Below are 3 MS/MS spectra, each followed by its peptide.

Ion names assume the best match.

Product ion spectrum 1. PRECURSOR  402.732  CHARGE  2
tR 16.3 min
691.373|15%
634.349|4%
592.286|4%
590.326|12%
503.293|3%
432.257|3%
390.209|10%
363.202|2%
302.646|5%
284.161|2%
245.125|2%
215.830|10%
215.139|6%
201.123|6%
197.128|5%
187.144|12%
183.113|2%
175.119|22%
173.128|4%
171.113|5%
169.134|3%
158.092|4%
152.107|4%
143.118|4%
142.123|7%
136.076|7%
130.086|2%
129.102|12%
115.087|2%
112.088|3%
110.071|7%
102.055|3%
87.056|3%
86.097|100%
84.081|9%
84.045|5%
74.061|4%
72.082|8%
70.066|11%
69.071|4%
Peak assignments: 175.119 = y1, 390.209 = y4, 503.293 = y5, 590.326 = y6, 691.373 = y7, 215.139 = b2, 158.092 = y1-NH3, 245.125 = y2-NH3, 197.128 = b2-H2O, 284.161 = b3-H2O, 187.144 = a2, 143.118 = internal-LG-CO, 171.113 = internal-LG, 173.128 = internal-SL-CO, 183.113 = internal-SL-H2O, 201.123 = internal-SL, 74.061 = imm(T), 86.097 = imm(L/I), 112.088 = imm(R-NH3)
Peptide: LTSLGASR [0.90]; alternatively IGGTLTSR [0.05]
Different peptides fit this precursor.
Backbone bonds with an ion: 5 of 7

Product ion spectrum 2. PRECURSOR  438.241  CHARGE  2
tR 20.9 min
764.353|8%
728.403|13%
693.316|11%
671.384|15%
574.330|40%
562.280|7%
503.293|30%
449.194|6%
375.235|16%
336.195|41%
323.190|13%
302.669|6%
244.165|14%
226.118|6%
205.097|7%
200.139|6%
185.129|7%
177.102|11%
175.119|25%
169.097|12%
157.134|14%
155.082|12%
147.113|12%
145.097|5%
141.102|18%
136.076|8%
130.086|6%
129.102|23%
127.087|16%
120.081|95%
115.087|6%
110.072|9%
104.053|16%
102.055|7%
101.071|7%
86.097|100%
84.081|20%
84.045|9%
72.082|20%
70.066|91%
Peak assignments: 175.119 = y1, 375.235 = y3, 503.293 = y4, 574.330 = y5, 671.384 = y6, 336.195 = y6++, 728.403 = y7, 205.097 = b2, 177.102 = a2, 127.087 = internal-GP-CO, 141.102 = internal-PA-CO, 155.082 = internal-GP, 169.097 = internal-PA, 226.118 = internal-GPA, 70.066 = imm(P), 84.045 = imm(Q-NH3), 86.097 = imm(L/I), 101.071 = imm(Q), 120.081 = imm(F)
Peptide: FGPAQSLR [0.99]
Backbone bonds with an ion: 6 of 7; From protein: Ezrin (EmuJ_000517000, A0A068Y6H9)
Probably co-isolated: IAMLC[+57.0215]NR, charge 2, m/z 439.22; its peaks: 185.129 = b2, 449.194 = y3, 562.280 = y4, 693.316 = y5, 764.353 = y6

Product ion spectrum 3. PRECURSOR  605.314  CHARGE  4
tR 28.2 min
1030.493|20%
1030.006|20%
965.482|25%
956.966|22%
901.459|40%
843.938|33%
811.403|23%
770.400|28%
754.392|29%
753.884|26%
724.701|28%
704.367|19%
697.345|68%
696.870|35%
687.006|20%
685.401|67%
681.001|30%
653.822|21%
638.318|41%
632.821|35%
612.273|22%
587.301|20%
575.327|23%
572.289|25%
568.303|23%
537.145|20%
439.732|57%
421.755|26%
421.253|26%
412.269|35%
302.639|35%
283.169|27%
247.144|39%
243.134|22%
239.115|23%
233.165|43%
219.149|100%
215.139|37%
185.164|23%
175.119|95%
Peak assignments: 175.119 = y1, 283.169 = y4++, 439.732 = y7++, 568.303 = y9++, 632.821 = y10++, 696.870 = y11++, 770.400 = y12++, 843.938 = y13++, 901.459 = y14++, 965.482 = y15++, 1030.006 = y16++, 687.006 = y16+++, 724.701 = y17+++, 247.144 = b2, 956.966 = y15-NH3++, 219.149 = a2, 215.139 = internal-LE-CO, 243.134 = internal-LE
Peptide: VFLEQDFFKEKEPTDRPHR [0.99]
Backbone bonds with an ion: 12 of 18; From protein: Ezrin (EmuJ_000517000, A0A068Y6H9)

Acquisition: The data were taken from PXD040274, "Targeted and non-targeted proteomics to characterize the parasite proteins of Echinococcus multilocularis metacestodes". Species: Echinococcus multilocularis. Cleaved with trypsin. Ion dissociation was performed by HCD.